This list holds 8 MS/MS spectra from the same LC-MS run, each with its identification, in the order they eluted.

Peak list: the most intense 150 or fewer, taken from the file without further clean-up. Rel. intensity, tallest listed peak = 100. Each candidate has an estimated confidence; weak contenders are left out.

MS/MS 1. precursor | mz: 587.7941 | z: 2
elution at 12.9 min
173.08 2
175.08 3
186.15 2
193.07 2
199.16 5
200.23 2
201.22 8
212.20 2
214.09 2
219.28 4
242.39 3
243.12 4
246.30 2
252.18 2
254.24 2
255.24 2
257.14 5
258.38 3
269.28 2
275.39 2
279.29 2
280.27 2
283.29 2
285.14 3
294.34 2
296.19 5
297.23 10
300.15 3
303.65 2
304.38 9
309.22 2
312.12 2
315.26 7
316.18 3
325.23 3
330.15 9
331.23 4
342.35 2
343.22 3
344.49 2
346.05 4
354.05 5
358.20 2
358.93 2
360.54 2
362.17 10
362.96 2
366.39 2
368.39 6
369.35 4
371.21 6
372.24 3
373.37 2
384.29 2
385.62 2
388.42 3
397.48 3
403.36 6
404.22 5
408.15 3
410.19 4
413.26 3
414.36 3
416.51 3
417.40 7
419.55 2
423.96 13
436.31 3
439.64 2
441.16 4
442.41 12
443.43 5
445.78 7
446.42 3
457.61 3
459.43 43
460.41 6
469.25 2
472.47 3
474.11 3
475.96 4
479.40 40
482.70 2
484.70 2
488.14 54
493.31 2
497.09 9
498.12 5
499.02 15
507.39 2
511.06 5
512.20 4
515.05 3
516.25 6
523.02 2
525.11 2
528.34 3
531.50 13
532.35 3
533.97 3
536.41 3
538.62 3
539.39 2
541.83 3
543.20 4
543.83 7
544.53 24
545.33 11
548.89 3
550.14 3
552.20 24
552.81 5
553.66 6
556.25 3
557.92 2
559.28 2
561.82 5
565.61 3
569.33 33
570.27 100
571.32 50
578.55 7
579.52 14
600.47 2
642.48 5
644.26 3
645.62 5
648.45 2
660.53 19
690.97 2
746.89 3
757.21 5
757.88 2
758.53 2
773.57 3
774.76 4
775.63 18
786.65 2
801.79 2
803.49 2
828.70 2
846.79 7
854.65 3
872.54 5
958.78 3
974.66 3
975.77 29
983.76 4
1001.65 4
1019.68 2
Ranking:
* AEEANEKVER | 99%
Modifications: none; Theoretical neutral mass: 1173.5626 Da; Mass error: +9.4 ppm; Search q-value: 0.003; Species: Acidithiobacillus caldus; Observed mass: 1173.574 Da; Order not shown by the fragments: A1-E2, A4-N5, E9-R10
Identified fragments:
ion	m/z
y2	304.38
y3	403.36
y4	531.50
y5	660.53
y8	974.66
y8^2	488.14
b2	201.22
b3	330.15
y5-H2O	642.48
y4+i	532.35

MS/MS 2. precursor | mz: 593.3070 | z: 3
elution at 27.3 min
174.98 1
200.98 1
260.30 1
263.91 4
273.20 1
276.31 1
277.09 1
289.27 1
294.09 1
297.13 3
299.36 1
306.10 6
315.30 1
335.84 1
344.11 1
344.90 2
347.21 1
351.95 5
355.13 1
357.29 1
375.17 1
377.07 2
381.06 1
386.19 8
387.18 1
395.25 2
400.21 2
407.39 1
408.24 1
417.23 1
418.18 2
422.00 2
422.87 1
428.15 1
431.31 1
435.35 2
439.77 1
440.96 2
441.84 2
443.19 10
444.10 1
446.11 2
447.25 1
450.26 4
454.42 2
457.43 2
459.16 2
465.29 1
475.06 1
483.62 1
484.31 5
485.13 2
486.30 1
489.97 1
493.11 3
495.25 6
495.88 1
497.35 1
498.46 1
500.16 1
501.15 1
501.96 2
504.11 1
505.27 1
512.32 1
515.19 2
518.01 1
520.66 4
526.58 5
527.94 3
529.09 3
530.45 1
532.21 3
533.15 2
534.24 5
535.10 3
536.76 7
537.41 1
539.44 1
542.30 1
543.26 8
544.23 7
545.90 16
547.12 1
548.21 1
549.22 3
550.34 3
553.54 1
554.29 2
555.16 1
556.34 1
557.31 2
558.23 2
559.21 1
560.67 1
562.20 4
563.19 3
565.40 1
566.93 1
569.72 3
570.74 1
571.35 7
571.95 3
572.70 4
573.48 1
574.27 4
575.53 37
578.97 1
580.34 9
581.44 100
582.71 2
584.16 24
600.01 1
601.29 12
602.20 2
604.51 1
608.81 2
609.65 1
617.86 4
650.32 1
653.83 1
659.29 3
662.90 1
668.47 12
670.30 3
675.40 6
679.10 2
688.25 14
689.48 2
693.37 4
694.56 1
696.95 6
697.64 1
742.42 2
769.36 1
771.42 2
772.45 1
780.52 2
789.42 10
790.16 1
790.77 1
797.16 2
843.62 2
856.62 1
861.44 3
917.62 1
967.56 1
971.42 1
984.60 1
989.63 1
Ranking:
* EAPRPAAPAQTSGTGPGGR | 99%
Modifications: none; Theoretical neutral mass: 1776.8867 Da; Mass error: +7.0 ppm; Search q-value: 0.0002; Species: Acidithiobacillus caldus; Observed mass: 1776.899 Da; Order not shown by the fragments: E1-A7, P8-A9, P16-R19
Identified fragments:
ion	m/z
y4	386.19
y5	443.19
y7	601.29
y8	688.25
y9^2	395.25
y12^2	543.26
b7	693.37
b9	861.44
b11^2	545.90
b13^2	617.86
b14^2	668.47
b15^2	696.95
y7-NH3	584.16
y8-H2O	670.30
b12-H2O^2	580.34
y9 or y17^2	789.42
y4+i	387.18
y5+i	444.10
y7+i	602.20
b7+i	694.56

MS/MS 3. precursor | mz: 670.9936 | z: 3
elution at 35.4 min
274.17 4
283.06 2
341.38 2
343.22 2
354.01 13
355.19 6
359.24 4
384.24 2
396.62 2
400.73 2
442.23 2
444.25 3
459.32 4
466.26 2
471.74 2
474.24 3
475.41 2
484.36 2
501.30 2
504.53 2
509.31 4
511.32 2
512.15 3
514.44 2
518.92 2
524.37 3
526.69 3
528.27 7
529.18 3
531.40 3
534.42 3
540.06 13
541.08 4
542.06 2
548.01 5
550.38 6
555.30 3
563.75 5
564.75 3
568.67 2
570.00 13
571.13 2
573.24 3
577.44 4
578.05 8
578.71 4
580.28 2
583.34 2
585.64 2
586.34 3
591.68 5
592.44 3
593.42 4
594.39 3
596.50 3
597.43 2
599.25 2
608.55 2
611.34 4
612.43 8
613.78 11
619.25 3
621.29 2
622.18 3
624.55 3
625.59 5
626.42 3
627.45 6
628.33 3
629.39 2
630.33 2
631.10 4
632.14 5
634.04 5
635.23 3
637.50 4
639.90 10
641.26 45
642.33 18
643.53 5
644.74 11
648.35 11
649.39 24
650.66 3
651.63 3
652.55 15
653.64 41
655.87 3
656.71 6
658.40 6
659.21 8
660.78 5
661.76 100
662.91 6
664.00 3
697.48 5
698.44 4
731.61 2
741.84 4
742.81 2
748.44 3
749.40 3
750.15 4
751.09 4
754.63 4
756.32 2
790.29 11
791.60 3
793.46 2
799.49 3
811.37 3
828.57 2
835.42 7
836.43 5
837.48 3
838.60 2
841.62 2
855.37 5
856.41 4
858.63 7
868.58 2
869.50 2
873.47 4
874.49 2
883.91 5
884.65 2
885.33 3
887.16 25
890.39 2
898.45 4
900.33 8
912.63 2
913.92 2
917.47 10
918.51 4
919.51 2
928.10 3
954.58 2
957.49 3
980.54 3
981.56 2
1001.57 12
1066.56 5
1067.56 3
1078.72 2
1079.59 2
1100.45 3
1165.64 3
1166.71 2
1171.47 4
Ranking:
* THGHANPIEHPEVQMASR | 90%
Modifications: none; Theoretical neutral mass: 2009.9490 Da; Mass error: +5.0 ppm; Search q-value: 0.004; Observed mass: 2009.959 Da; Order not shown by the fragments: T1-H2, G3-H4, A5-E9, P11-R18
Identified fragments:
ion	m/z
y8	917.47
y14^2	790.29
y16^2	887.16
b9	957.49
y8-NH3	900.33
y11-H2O^2	639.90
y8+i	918.51

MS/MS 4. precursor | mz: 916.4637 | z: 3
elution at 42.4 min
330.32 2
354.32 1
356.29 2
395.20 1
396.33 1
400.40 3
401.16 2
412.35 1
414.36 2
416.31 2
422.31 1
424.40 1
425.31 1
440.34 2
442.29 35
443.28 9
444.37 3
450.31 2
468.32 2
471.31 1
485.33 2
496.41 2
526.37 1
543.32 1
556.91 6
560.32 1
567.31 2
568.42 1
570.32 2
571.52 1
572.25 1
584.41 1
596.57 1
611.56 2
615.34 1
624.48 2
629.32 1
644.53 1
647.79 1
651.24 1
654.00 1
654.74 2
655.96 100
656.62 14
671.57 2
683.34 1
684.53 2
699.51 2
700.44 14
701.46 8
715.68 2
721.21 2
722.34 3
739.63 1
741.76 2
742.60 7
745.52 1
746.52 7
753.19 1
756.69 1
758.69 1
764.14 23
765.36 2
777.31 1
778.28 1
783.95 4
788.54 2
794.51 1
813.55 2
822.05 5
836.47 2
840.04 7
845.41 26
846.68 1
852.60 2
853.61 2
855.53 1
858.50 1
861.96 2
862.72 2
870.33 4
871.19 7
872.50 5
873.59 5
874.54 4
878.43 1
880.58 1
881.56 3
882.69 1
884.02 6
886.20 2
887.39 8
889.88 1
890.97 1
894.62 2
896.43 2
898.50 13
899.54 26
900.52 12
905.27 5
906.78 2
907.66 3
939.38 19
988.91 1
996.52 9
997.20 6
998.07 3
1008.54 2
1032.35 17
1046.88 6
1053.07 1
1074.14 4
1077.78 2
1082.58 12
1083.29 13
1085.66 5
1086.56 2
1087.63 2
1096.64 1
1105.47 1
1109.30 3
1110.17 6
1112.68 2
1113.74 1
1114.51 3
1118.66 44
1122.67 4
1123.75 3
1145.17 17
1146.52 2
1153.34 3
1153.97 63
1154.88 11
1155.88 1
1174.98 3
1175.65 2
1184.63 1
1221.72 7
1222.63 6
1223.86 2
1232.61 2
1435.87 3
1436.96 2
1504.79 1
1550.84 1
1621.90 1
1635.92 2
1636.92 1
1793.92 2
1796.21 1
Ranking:
* VDANIATADHNVPTTDRAAGISDPVAR | 99%
Modifications: none; Theoretical neutral mass: 2746.3634 Da; Mass error: +2.1 ppm; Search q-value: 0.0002; Species: Acidithiobacillus caldus; Observed mass: 2746.369 Da; Order not shown by the fragments: V1-D2, A3-A6, A8-N11, P13-D16, R17-D23, P24-R27
Identified fragments:
ion	m/z
y4	442.29
y11^2	556.91
y15^2	764.14
y20^2	1032.35
y21^2	1082.58
y25^3	845.41
b11	1122.67
b12	1221.72
b23^2	1153.97
y13-H2O^2	655.96
y18^2 or y10-NH3	939.38
y4+i	443.28
b11+i	1123.75
b12+i	1222.63

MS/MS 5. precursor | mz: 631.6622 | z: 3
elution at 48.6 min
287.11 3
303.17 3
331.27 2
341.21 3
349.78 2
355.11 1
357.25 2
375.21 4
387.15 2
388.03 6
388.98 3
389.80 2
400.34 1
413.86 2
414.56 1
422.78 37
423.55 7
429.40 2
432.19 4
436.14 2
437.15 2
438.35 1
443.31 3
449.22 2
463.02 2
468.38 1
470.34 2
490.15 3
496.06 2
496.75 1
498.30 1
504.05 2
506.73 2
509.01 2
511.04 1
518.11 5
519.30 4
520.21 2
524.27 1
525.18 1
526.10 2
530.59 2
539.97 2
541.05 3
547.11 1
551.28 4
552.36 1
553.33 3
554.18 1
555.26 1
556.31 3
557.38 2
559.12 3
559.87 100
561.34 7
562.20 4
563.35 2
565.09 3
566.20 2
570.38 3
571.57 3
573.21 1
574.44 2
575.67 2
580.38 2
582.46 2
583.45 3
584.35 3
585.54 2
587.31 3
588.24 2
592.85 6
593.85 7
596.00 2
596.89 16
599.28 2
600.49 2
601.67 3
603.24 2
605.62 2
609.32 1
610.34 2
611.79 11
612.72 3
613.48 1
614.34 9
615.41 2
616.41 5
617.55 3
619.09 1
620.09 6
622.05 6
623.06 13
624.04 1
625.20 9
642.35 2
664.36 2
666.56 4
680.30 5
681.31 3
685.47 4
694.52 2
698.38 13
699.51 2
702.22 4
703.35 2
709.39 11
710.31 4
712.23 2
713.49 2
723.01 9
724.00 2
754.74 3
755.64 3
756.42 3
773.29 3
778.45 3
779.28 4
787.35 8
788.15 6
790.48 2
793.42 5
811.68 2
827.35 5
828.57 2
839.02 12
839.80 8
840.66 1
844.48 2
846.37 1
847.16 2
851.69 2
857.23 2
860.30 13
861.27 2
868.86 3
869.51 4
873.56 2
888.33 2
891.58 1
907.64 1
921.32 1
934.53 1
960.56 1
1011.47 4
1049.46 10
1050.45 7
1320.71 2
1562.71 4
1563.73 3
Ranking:
* YRELFPQDAAELERR | 99%
Modifications: none; Theoretical neutral mass: 1891.9541 Da; Mass error: +5.7 ppm; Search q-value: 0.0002; Species: Acidithiobacillus caldus; Observed mass: 1891.965 Da; Order not shown by the fragments: Y1-R2, P6-D8, A9-E11, L12-E13
Identified fragments:
ion	m/z
y7^2	422.78
y10^2	592.85
y11^2	666.56
y12^2	723.01
y13^2	787.35
b5	709.39
b8	1049.46
b11	1320.71
b13	1562.71
b14^2	860.30
b2-NH3	303.17
b3-NH3	432.19
b5+i	710.31
b8+i	1050.45
b13+i	1563.73

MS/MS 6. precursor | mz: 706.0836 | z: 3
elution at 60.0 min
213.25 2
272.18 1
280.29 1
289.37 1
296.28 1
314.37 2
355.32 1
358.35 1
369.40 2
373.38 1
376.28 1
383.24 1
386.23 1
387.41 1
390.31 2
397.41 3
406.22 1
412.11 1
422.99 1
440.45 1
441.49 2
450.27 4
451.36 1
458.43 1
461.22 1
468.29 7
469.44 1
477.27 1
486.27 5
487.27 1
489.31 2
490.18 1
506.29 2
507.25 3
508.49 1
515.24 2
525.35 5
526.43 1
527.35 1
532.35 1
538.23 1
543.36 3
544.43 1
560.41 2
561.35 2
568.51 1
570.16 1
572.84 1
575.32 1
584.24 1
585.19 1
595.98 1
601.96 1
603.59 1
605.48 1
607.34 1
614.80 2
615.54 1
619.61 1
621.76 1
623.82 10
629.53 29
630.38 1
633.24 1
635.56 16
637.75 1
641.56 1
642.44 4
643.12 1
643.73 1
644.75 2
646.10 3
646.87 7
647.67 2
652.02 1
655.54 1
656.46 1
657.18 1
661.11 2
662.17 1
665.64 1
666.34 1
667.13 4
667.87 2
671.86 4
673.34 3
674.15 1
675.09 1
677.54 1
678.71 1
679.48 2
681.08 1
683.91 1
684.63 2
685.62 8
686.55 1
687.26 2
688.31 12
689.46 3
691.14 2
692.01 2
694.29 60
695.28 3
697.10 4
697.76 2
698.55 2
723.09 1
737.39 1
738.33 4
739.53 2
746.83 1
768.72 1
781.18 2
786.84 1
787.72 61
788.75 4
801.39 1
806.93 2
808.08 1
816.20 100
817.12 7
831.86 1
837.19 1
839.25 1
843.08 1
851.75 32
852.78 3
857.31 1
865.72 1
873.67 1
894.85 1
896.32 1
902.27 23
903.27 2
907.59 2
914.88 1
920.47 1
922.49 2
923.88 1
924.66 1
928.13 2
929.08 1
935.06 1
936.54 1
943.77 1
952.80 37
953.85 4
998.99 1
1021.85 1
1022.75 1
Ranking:
* VLTTAGPAPAWVLASRPALPK | 99%
Modifications: none; Theoretical neutral mass: 2115.2204 Da; Mass error: +4.0 ppm; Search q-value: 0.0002; Species: Acidithiobacillus caldus; Observed mass: 2115.229 Da; Order not shown by the fragments: V1-L2, P7-K21
Identified fragments:
ion	m/z
y15^2	787.72
y16^2	816.20
y17^2	851.75
y18^2	902.27
y19^3	635.56
b5	486.27
b6	543.36
y19-H2O^3	629.53
b5-H2O	468.29
y19^2 or y9	952.80
b5-H2O+i	469.44
b5+i	487.27
b6+i	544.43

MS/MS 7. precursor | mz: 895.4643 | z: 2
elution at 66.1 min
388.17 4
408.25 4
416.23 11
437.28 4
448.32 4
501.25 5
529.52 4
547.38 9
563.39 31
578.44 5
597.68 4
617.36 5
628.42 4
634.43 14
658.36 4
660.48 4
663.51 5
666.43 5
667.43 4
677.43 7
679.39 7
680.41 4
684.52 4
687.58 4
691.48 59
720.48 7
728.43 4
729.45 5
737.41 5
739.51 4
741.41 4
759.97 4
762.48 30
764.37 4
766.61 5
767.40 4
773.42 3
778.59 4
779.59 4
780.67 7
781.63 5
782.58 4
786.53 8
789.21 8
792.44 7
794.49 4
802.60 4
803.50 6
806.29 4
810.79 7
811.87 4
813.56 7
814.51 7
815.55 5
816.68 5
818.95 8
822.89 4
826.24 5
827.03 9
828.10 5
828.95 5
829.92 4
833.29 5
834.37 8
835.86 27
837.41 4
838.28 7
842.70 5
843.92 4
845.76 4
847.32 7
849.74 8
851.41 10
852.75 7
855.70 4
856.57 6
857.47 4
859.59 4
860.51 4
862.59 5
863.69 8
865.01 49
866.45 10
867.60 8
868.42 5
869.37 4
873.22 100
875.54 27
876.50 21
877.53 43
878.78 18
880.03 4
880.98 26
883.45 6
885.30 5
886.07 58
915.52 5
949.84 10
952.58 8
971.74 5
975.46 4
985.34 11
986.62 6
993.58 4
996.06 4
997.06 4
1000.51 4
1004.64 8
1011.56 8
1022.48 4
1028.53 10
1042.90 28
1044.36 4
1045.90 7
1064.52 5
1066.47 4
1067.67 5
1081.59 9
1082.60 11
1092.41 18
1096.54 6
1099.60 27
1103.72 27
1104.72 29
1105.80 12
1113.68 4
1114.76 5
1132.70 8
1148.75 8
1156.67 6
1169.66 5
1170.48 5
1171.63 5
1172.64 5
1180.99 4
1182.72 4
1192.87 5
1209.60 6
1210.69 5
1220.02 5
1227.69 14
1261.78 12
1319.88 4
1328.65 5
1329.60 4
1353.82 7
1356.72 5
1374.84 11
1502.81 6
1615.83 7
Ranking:
* VNTDVEQELAGAFQIR | 99%
Modifications: none; Theoretical neutral mass: 1788.9006 Da; Mass error: +7.5 ppm; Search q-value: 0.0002; Species: Acidithiobacillus caldus; Observed mass: 1788.914 Da; Order not shown by the fragments: V1-V5
Identified fragments:
ion	m/z
y3	416.23
y4	563.39
y5	634.43
y6	691.48
y7	762.48
y8	875.54
y9	1004.64
y10	1132.70
y11	1261.78
b6	658.36
b7	786.53
b8	915.52
b9	1028.53
b10	1099.60
b11	1156.67
b12	1227.69
b13	1374.84
b14	1502.81
b15	1615.83
y5-NH3	617.36
y9-H2O	986.62
b9-NH3	1011.56
b10-H2O	1081.59
b10-NH3	1082.60
b12-H2O	1209.60
b13-H2O	1356.72
precursor-H2O^2	886.07

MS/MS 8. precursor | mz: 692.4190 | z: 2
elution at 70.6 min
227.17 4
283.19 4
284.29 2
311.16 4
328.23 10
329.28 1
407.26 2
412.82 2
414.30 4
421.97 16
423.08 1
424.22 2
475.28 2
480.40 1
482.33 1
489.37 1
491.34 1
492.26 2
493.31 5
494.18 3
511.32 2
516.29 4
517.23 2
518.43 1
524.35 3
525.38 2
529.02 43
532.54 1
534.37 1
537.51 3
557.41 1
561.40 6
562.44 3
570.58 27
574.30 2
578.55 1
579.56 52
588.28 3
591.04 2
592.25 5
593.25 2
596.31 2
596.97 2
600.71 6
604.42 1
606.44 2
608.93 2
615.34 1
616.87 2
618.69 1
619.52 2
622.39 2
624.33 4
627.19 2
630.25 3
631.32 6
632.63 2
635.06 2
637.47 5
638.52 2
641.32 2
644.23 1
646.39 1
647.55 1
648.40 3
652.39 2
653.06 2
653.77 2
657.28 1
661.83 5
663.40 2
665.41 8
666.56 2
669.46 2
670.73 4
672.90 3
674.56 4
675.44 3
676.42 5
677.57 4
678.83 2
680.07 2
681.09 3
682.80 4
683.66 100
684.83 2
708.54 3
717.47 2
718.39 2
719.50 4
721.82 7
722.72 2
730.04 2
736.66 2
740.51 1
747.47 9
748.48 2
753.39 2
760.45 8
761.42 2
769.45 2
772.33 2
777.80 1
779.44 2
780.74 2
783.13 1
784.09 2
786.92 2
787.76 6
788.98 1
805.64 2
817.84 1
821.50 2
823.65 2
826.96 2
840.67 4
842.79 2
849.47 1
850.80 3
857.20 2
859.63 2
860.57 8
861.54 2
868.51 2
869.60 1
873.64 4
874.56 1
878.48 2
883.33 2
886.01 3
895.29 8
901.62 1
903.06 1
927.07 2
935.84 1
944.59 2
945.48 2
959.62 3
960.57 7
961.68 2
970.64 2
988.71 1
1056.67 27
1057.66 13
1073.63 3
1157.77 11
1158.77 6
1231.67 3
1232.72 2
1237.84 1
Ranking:
* ILTPVLADFPGLK | 99%
Modifications: none; Theoretical neutral mass: 1382.8173 Da; Mass error: +4.4 ppm; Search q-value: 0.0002; Species: Acidithiobacillus caldus; Observed mass: 1382.823 Da; Order not shown by the fragments: P10-K13
Identified fragments:
ion	m/z
y4	414.30
y5	561.40
y6	676.42
y7	747.47
y8	860.57
y9	959.62
y10	1056.67
y10^2	529.02
y11	1157.77
y11^2	579.56
b2	227.17
b3	328.23
b5	524.35
b6	637.47
b7	708.54
y8-H2O^2	421.97
y11-H2O^2	570.58
b4-H2O	407.26
b6-H2O	619.52
precursor-H2O^2	683.66
y5+i	562.44
b6+i	638.52
y7+i	748.48
y8+i	861.54
y10+i	1057.66
y11+i	1158.77

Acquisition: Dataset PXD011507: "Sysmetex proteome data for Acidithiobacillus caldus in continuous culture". The origin of the sample is Acidithiobacillus caldus. Reference proteome of the acidophilic sulfur-oxidising bacterium Acidithiobacillus caldus grown axenically in continuous culture, part of a biomining project studying planktonic and biofilm cells of single and mixed acidophile cultures on chalcopyrite. Sample details: strain: DSM 8584; genome: GCF_000175575.2; setting: axenic continuous culture, 38 °C; medium: Mackintosh basal salt medium with 5 mM potassium tetrathionate, pH 2.0. The protease used was trypsin. Instrument: LTQ Orbitrap Elite (fragmentation by CID). Fragment m/z values are accurate only to about 0.5.